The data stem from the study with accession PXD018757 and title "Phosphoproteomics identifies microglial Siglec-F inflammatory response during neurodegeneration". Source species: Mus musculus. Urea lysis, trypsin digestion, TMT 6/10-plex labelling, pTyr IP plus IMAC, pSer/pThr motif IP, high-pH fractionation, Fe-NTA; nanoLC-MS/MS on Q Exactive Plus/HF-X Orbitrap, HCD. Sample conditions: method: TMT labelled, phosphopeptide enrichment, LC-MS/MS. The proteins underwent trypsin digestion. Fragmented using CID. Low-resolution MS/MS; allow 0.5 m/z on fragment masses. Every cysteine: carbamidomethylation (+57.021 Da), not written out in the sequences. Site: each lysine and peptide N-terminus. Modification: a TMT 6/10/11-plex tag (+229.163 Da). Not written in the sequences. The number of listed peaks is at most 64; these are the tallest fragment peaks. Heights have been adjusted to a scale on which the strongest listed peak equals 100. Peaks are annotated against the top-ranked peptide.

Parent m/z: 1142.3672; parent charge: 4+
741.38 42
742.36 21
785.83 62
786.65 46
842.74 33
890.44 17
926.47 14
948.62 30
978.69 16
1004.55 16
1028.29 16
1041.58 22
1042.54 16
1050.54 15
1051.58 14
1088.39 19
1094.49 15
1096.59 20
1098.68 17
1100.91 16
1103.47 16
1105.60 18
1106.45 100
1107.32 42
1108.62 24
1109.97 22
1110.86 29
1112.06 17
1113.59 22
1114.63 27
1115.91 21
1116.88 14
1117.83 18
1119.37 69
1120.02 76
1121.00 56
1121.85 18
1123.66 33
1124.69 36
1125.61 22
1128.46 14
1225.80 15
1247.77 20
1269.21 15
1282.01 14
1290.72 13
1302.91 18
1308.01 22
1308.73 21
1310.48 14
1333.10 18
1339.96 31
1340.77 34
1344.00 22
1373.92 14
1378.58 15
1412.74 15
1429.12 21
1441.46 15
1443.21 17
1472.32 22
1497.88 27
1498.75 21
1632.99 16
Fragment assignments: 890.44: y6+ | 1128.46: y18++ | 1441.46: y24++ | 1497.88: y25++ | 926.47: b7+ | 1041.58: b8+ | 785.83: b11++ | 842.74: b12++ | 948.62: b14++ | 1290.72: b21++ | 1042.54: b8+ 13C
Match: VAEQVGIDKGDIPDLTQAPSSLMETLEQHLNTLEGK selected as M+2
ID confidence: 0.75
Runners-up: another sequence or form, 0.25